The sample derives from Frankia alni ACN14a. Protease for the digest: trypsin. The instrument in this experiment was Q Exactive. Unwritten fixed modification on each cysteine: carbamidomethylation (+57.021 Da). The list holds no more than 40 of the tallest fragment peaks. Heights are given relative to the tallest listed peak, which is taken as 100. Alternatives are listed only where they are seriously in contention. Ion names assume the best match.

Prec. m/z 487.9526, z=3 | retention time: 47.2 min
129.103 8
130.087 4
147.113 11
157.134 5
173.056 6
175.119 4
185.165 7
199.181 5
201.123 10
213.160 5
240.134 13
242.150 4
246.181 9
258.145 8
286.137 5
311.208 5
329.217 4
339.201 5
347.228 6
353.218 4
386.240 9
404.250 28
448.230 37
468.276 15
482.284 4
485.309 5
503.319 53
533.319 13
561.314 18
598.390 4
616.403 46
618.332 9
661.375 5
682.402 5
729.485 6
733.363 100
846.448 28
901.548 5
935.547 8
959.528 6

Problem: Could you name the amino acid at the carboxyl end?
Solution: It is lysine (K).

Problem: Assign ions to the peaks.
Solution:
- 147.113: y1+ +K
- 246.181: y2+ +V
- 347.228: y3+ +T
- 404.250: y4+ +G
- 503.319: y5+ +V
- 616.403: y6+ +I
- 729.485: y7+ +I
- 448.230: b4+
- 561.314: b5+ +I
- 618.332: b6+ +G
- 733.363: b7+ +D
- 846.448: b8+ +I
- 959.528: b9+ +I
- 129.103: y1-H2O+
- 130.087: y1-NH3+
- 329.217: y3-H2O+
- 386.240: y4-H2O+
- 485.309: y5-H2O+
- 598.390: y6-H2O+
- 533.319: a5+
- 173.056: GD internal
- 185.165: IV-CO internal
- 201.123: TV internal
- 213.160: IV internal
- 240.134: VGT-H2O internal
- 258.145: VGT internal
- 286.137: IGD internal

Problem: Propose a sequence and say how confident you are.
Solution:
1. RYAGIGDIIVGTVK | 0.99
Probably mixed in: AGIATLPGVTVHLGR/3 at m/z 487.96, with y1+ 175.119, b3+ 242.150, y4+ 482.284, y6+ 682.402, y9+ 935.547